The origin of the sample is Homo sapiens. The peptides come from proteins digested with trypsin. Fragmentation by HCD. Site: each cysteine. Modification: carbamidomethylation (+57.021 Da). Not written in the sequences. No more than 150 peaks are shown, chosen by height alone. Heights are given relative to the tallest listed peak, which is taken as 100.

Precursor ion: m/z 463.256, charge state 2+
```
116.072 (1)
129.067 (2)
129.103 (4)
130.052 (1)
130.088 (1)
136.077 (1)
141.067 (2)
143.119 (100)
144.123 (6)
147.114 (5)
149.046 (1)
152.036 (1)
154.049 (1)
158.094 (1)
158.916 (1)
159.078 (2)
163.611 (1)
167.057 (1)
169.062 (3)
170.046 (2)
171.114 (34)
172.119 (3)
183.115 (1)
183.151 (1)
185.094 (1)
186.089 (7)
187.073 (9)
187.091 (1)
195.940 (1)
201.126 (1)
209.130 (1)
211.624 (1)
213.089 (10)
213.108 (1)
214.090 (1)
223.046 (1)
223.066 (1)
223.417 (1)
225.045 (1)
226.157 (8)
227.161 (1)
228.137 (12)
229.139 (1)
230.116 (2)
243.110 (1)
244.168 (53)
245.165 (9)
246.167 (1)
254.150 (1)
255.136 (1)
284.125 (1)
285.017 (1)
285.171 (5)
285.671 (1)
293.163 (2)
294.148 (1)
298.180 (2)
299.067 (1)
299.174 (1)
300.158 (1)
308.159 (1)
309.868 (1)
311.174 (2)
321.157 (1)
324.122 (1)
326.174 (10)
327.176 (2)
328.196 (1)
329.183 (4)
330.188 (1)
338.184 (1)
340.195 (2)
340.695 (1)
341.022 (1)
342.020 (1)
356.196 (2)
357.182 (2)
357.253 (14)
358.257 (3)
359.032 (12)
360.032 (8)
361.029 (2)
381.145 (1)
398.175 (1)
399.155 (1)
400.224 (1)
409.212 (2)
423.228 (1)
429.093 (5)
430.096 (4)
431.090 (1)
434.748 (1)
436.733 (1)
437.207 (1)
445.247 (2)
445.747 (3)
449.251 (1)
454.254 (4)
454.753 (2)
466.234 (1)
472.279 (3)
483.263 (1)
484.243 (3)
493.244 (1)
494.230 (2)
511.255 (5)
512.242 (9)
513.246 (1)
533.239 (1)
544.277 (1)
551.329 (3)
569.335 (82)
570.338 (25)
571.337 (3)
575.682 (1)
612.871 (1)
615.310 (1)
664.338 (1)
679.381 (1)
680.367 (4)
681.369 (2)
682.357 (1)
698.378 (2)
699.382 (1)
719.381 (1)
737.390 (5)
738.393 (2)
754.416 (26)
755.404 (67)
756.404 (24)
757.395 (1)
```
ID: GLGQ(deam)PDLPK
Probability: 99%
Close rivals: none found
Mods: deamidation on Q4 | Formula: C41H68N10O14 | Protein: Retinoic acid receptor gamma (RARG, P13631) | Location: 48-56 | Residues whose order the peaks leave open: none
Peak assignments: y1 (147.114), y2 (244.168), y3 (357.253), y4 (472.279), y5 (569.335), y5++ (285.171), y6 (698.378), y7 (755.404), y8++ (434.748), b2 (171.114), b3 (228.137), b4 (357.182), y1-H2O (129.103), y1-NH3 (130.088), y2-H2O (226.157), y5-H2O (551.329), y6-H2O (680.367), y7-H2O (737.390), b5-NH3 (437.207), b7-H2O (664.338), a2 (143.119), a4 (329.183), prec-H2O++ (454.254), GQ(deam)-CO internal (159.078), PD-CO internal (185.094), GQ(deam) internal (187.073), PD internal (213.089), GQ(deam)P internal (284.125), LGQ(deam) internal (300.158), PDL internal (326.174), GQ(deam)PD internal (399.155), PDLP internal (423.228), a2 M+1 (144.123), b2 M+1 (172.119), PD internal M+1 (214.090), y2-H2O M+1 (227.161), b3 M+1 (229.139), y5++ M+1 (285.671), PDL internal M+1 (327.176), a4 M+1 (330.188), y3 M+1 (358.257), prec-H2O++ M+1 (454.753), y5 M+1 (570.338), y5 M+2 (571.337), y6-H2O M+1 (681.369), y6 M+1 (699.382), y7-H2O M+1 (738.393), y7 M+1 (756.404)